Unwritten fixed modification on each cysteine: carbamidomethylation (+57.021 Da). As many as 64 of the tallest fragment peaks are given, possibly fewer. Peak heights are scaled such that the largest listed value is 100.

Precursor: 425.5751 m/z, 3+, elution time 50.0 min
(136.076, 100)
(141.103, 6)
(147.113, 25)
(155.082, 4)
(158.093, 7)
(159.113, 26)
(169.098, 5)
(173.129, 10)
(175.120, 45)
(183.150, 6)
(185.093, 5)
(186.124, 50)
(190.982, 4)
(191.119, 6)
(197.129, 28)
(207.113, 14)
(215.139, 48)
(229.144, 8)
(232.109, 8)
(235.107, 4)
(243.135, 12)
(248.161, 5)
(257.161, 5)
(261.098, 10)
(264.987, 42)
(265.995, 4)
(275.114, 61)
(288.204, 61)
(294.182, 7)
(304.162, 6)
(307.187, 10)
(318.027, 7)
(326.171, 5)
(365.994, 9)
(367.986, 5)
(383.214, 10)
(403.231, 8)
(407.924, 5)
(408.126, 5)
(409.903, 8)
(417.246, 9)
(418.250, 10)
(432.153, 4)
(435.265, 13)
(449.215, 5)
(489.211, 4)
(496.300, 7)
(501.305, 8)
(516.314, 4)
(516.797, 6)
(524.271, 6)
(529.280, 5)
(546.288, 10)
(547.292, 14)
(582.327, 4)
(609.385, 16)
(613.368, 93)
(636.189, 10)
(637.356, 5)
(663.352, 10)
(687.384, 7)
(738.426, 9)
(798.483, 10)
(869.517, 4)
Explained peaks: 136.08 (imm Y), 613.37 (y5), 288.20 (y2), 186.12 (internal GK), 215.14 (a2), 175.12 (y1), 207.11 (internal YA-CO), 435.27 (y8²⁺), 243.14 (b2), 307.19 (y5²⁺), 798.48 (y7), 403.23 (y3), 158.09 (y1-NH3), 516.80 (y9²⁺), 257.16 (internal AGK), 326.17 (internal PID), 516.31 (y4), 869.52 (y8), 235.11 (internal YA)
Ranked matches: {"EIYAGKPIDLR": "99%"}
PTMs: none
Chemical formula: C58H95N15O17
Calculated monoisotopic mass: 1273.7030 Da
Explained intensity: 51%
Bonds covered: 8 of 10
Precursor neutral mass: 1273.703 Da

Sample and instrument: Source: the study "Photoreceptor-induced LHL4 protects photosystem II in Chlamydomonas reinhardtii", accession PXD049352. The sample was sourced from Chlamydomonas reinhardtii. Digestion of the proteins employed trypsin. Data were collected on Orbitrap Exploris 480.